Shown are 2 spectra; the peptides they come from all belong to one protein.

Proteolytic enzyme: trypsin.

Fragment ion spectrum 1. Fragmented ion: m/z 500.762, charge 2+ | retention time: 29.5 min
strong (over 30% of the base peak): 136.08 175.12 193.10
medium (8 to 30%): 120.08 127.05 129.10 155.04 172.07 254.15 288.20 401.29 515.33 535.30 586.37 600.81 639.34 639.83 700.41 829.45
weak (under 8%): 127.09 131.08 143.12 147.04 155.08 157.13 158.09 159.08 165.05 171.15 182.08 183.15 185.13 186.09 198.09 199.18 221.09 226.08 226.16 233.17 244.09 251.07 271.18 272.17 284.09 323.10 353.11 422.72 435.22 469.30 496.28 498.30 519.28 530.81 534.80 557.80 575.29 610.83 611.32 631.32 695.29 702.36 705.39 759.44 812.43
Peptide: GNENANLLR - near certain, 99%
Interpreted peaks: 175.12 = y1 | 288.20 = y2 | 401.29 = y3 | 515.33 = y4 | 586.37 = y5 | 700.41 = y6 | 829.45 = y7 | 172.07 = b2 | 158.09 = y1-NH3 | 271.18 = y2-NH3 | 498.30 = y4-NH3 | 812.43 = y7-NH3 | 155.04 = b2-NH3 | 284.09 = b3-NH3

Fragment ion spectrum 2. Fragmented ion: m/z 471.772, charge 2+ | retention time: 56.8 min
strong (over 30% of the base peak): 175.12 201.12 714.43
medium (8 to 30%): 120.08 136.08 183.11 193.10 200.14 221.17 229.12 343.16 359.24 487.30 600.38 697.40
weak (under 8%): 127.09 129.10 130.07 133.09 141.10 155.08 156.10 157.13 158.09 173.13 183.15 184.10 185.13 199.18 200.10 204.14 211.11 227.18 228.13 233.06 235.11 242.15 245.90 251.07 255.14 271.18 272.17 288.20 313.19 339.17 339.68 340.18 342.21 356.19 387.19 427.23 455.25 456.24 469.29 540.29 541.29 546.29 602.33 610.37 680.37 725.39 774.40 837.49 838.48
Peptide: DLNLQAIR - near certain, 99%
Interpreted peaks: 175.12 = y1 | 288.20 = y2 | 359.24 = y3 | 487.30 = y4 | 600.38 = y5 | 714.43 = y6 | 229.12 = b2 | 343.16 = b3 | 456.24 = b4 | 158.09 = y1-NH3 | 271.18 = y2-NH3 | 342.21 = y3-NH3 | 469.29 = y4-H2O | 697.40 = y6-NH3 | 211.11 = b2-H2O | 201.12 = a2 | 157.13 = AI-CO internal | 185.13 = AI internal | 200.10 = QA internal | 200.14 = LN-CO internal | 228.13 = LN internal | 242.15 = LQ internal | 313.19 = LQA internal | 356.19 = NLQ internal | 427.23 = NLQA internal

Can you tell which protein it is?
HRDC domain-containing protein (PTSG_07367, F2UJ77, Salpingoeca rosetta).

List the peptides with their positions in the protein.
DLNLQAIR (198-205), GNENANLLR (428-436).

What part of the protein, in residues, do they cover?
17 of the 848 residues, or 2%.